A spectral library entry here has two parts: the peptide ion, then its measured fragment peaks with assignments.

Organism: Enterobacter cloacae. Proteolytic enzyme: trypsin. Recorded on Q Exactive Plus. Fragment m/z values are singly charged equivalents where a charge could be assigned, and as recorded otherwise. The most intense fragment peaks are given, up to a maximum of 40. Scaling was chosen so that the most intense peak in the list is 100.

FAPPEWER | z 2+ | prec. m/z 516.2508
1045.618 <3.5>  920.465 <2.5>
918.461 <3.7>  813.390 <100.0> [y6]
801.497 <8.4>  716.337 <62.0> [y5]
700.447 <7.3>  657.445 <2.6>
619.284 <4.1> [y4]  558.382 <2.5>
544.357 <7.7>  501.351 <2.4>
490.241 <5.2> [y3]  445.290 <2.4>
369.177 <2.7>  258.145 <2.9>
229.118 <6.6>  228.135 <3.4>
219.113 <5.0> [b2]  201.124 <23.7>
191.118 <11.5> [a2]  183.113 <3.3>
175.119 <13.4> [y1]  159.077 <3.8>
147.113 <3.7>  141.102 <2.5>
136.076 <3.9>  130.087 <3.4>
129.103 <9.1>  127.087 <3.5>
120.081 <26.8> [immonium F]  110.072 <4.6>
102.056 <2.8> [immonium E]  101.071 <3.8>
87.056 <3.6>  86.097 <39.4>
84.082 <7.6>  84.045 <3.8> [immonium E-H2O]
74.061 <2.8>  72.082 <16.6>
Conf.: very high